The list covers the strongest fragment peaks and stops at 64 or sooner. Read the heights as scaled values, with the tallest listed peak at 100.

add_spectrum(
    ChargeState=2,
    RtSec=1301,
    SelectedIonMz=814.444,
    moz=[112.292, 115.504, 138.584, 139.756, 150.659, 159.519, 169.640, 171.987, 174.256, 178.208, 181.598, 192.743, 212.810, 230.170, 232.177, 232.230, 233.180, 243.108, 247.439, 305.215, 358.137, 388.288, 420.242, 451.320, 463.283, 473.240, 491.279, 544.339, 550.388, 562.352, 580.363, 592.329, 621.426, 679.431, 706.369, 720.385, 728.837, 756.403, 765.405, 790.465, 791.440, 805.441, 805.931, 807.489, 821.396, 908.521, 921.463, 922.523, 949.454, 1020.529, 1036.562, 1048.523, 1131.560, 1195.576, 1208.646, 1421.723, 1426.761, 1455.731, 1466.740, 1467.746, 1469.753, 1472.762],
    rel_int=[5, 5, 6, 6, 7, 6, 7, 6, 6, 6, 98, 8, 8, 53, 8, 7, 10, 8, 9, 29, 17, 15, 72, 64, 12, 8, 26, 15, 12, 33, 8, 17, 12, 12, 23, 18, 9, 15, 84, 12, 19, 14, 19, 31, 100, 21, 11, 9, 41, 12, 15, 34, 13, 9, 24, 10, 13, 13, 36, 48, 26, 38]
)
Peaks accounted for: 451.320: y1, 580.363: y2, 679.431: y3, 807.489: y4, 922.523: y5, 1036.562: y6, 1208.646: y8, 420.242: b1, 491.279: b2, 592.329: b3, 706.369: b4, 821.396: b5, 949.454: b6, 1048.523: b7, 562.352: y2-H2O, 790.465: y4-NH3, 463.283: a2, 921.463: a6, 1020.529: a7, 805.441: prec-H2O 2+, 805.931: prec-NH3 2+, 358.137: NDQ internal, 305.215: tag ion
Peptide matches:
#1 (tmtpro)-DATNDQVT(fo)K(tmtpro) - 90%
Modified residues: a TMTpro tag on the N-terminus, formylation on T8 and a TMTpro tag on K9 | Calculated mass: 1626.8710 Da | Share of listed intensity explained: 47% | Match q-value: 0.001 | Protein: Isocitrate dehydrogenase [NADP] cytoplasmic (Idh1, O88844) | Order not shown by the fragments: none

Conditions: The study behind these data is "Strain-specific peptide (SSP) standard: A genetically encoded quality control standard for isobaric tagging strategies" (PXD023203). The sample analysed here came from Mus musculus. Experimental condition: material: liver; mixed channels: liver from 8 mouse strains (129S1/SvImJ, A/J, C57BL/6J, CAST/EiJ, NOD/ShiLtJ, NZO/HlLtJ, PWK/PhJ, WSB/EiJ). Digestion protease: trypsin. Spectra were recorded on Orbitrap Eclipse using HCD fragmentation.